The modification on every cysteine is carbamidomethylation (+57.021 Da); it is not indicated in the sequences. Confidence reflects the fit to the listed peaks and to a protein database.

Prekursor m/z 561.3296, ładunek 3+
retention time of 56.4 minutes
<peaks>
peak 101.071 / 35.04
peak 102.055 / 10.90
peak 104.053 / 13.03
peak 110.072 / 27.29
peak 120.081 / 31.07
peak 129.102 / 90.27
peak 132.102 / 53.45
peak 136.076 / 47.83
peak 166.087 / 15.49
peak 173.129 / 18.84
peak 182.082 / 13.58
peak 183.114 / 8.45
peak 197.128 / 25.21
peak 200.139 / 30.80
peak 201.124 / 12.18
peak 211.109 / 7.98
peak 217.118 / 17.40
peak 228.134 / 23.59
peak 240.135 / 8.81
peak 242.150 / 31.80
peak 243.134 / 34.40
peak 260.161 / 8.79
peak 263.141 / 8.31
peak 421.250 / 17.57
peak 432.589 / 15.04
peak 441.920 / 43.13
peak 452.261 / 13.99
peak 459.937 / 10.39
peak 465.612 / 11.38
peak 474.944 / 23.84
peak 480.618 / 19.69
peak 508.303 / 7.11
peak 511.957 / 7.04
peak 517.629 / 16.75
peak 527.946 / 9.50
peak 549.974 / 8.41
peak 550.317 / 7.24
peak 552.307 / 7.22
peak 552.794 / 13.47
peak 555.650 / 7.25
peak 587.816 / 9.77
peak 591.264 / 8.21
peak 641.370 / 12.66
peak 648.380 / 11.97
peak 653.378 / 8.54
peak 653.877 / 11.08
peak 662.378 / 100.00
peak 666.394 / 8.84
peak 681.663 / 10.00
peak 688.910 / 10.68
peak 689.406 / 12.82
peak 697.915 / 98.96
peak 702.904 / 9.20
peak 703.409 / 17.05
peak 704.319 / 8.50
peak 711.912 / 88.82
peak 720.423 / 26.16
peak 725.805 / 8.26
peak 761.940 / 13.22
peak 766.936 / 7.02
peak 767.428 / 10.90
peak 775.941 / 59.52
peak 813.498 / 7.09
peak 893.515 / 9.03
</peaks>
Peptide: QRLKDEVVRAQVQL, 0.90
Modifications: none
Error: +2.1 ppm
Share of listed intensity explained: 36%
Bond coverage: 5 of 13
Organism: Homo sapiens
Order taken from the database: Q1-D5, E6-V7, V8-Q11
Fragment ions:
a1	101.071
immonium E	102.055
y1	132.102
y2-18	242.150
y2-17	243.134
y2	260.161
p-17^3+	555.650
b5	641.370
b11-18^2+	653.378
b11-18^2+ M+1	653.877
b11^2+	662.378
b12-18^2+	702.904
b12^2+	711.912
b13-18^2+	766.936
b13-17^2+	767.428
b13^2+	775.941
y7	813.498

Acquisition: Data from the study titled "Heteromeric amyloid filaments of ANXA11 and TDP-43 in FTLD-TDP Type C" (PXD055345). The material is from Homo sapiens. Sample conditions: material: prefrontal cortex, sarkosyl-insoluble filament extract; clinical group: FTLD-TDP type C; extract: sarkosyl-insoluble, chymotrypsin digest; fraction: 4. Digestion of the proteins employed chymotrypsin. Fragmentation by HCD; spectra measured on Q Exactive Plus.